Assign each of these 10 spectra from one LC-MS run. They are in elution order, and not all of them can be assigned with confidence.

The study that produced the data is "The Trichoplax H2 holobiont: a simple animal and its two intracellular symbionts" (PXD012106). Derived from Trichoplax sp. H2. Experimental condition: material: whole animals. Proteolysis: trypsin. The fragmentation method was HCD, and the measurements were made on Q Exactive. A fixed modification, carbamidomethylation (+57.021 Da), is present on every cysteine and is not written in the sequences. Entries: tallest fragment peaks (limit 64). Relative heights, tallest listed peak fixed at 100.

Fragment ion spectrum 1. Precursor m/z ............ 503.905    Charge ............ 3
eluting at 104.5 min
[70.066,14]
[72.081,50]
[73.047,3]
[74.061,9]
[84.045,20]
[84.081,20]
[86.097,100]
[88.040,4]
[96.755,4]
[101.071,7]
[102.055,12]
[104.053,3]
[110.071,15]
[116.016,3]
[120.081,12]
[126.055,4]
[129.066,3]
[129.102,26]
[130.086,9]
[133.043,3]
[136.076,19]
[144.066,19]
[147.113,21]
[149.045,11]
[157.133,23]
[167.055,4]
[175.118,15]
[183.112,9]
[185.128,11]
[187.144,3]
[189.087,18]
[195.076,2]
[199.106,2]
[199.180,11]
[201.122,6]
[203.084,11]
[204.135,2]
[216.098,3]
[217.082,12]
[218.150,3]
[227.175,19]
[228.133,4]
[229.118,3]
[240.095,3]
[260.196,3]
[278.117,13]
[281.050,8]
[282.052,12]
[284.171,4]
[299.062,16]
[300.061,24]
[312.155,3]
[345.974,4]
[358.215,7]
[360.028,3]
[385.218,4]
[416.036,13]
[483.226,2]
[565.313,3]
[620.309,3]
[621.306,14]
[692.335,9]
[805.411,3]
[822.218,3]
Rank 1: DTLNTCIASSYHK, 90%
PTMs: only the fixed ones
Bonds covered: 7 of 12
Observed mass: 1508.693 Da
Assigned peaks: 74.061 = y(1)(2+); 84.081 = K-NH3 immonium; 86.097 = L/I immonium; 88.040 = a(1); 110.071 = H immonium; 129.102 = y(1)-H2O; 130.086 = y(1)-NH3; 133.043 = C(cam) immonium; 136.076 = Y immonium; 147.113 = y(1); 189.087 = a(2); 217.082 = b(2); 284.171 = y(2); 312.155 = b(3)-H2O; 483.226 = y(8)(2+); 621.306 = y(5); 692.335 = y(6); 805.411 = y(7)

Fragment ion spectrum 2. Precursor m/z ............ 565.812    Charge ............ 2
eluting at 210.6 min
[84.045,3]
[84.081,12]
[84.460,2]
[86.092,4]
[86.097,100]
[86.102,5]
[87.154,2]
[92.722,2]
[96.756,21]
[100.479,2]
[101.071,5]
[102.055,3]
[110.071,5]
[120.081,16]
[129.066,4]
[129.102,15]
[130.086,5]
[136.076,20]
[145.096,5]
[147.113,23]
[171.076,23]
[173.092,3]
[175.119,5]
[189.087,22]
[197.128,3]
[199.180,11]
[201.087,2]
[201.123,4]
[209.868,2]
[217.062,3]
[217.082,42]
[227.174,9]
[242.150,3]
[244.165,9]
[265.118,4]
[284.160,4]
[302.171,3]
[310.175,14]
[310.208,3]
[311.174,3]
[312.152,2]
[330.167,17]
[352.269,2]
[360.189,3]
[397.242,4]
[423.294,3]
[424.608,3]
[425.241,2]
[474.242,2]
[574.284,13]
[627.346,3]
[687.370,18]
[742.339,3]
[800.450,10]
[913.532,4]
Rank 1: no confident match
Observed mass: 1129.609 Da

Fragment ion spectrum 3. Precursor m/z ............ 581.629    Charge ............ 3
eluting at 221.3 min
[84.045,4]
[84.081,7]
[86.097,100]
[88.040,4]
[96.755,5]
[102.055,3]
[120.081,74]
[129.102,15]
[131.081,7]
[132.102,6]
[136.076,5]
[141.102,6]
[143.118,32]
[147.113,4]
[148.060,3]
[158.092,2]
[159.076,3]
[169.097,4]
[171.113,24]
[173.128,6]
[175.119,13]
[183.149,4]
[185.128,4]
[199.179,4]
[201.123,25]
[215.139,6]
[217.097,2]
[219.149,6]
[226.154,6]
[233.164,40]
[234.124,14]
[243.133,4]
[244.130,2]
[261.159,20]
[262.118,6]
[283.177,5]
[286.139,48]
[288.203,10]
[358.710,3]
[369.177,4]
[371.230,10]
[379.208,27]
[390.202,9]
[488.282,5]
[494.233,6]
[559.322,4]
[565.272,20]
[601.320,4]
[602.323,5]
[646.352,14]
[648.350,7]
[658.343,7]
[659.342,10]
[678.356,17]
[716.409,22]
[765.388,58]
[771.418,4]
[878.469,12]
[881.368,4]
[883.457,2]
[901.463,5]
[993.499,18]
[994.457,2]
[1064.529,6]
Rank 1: no reliable match
Observed mass: 1741.865 Da
Several fragments fit a peptide of similar m/z: VADISLADFGR, charge 2, m/z 582.31; its peaks: 171.113 = b(2); 175.119 = y(1); 286.139 = b(3); 379.208 = y(3); 494.233 = y(4); 565.272 = y(5); 678.356 = y(6); 765.388 = y(7); 878.469 = y(8); 993.499 = y(9)

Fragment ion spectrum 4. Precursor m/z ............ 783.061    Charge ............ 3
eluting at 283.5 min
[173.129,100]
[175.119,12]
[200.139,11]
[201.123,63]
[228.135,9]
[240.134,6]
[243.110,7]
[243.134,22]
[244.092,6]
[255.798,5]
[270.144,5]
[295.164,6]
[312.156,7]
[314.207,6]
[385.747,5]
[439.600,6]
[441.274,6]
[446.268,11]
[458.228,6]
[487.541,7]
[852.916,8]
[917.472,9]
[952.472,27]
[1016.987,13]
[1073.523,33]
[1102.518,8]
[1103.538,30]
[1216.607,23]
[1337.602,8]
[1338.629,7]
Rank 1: none found
Observed mass: 2346.161 Da

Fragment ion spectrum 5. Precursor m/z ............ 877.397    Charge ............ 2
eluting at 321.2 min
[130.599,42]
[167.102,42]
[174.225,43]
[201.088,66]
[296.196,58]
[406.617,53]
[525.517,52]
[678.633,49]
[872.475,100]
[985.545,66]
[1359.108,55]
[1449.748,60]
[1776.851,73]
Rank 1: AEQEQREREEFM[Oxidation]R, 35%
Observed mass: 1752.779 Da
Assigned peaks: 201.088 = b(2)

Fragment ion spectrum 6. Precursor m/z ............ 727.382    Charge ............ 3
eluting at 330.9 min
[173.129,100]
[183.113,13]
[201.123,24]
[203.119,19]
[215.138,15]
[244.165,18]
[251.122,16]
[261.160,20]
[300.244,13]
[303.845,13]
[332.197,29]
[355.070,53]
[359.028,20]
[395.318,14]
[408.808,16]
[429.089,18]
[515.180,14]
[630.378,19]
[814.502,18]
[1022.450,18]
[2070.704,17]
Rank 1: no peptide assigned
Observed mass: 2179.124 Da

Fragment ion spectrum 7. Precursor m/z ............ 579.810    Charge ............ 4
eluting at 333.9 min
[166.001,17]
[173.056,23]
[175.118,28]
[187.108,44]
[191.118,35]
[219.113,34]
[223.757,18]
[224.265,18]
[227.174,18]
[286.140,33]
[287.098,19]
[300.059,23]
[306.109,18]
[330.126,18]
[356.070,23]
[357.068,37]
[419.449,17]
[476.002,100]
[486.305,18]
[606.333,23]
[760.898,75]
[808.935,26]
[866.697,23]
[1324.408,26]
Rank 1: unassigned
Observed mass: 2315.211 Da

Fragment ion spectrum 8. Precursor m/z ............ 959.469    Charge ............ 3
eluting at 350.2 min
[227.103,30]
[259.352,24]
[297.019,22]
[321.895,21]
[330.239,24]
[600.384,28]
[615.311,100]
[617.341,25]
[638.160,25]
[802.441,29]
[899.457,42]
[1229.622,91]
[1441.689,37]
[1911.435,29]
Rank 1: EISAAYPEISINFPDPQSDSDVVQVR, 60%
Observed mass: 2875.385 Da
Assigned peaks: 227.103 = PE internal; 600.384 = y(5); 615.311 = y(11)(2+); 802.441 = y(7); 899.457 = y(8)-H2O; 1229.622 = y(11); 1441.689 = y(13)

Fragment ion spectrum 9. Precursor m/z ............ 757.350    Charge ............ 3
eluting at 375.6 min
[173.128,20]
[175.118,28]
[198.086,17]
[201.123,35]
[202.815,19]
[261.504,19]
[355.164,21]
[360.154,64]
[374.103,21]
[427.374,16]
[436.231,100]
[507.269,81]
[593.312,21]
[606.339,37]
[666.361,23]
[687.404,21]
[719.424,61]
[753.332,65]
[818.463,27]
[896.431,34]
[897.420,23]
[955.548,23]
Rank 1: no confident match
Observed mass: 2269.028 Da

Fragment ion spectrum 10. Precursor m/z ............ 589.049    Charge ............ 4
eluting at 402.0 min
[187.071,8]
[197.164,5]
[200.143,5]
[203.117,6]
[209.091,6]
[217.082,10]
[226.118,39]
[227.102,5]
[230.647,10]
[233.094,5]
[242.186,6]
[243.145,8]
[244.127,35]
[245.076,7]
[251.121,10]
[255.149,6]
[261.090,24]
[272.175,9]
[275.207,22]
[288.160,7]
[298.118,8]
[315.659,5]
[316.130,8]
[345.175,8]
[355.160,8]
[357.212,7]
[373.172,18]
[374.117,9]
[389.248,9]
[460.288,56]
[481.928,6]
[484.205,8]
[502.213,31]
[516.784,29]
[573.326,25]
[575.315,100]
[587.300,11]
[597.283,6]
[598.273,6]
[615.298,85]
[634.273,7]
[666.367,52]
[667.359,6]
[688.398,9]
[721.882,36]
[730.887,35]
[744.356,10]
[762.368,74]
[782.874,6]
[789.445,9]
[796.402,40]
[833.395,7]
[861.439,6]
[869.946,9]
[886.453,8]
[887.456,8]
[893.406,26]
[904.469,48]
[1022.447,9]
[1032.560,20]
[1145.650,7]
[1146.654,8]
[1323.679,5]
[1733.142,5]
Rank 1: unknown
Observed mass: 2352.167 Da